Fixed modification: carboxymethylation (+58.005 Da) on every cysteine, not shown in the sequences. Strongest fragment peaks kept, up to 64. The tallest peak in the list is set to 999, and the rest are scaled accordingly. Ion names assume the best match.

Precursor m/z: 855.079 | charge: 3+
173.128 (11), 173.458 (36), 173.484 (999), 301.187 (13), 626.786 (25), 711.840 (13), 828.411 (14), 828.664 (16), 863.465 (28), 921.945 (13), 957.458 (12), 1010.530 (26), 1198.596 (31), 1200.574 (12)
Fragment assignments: y8 863.47; y9 1010.53; y11 1198.60; y15^2+ 828.41; b11^2+ 626.79; b13^2+ 711.84
Candidate: TPGTWN(+0.98)HITDQIGMFSFTGLNPK (leaning)
Precursor neutral mass: 2562.215 Da

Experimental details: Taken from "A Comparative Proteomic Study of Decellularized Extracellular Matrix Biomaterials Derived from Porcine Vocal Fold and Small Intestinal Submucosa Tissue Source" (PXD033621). The biological material was derived from Sus scrofa. Recorded for this sample: material: vocal fold; treatment: native (not decellularized). Digestion: trypsin. Mass spectrometer: Orbitrap Fusion.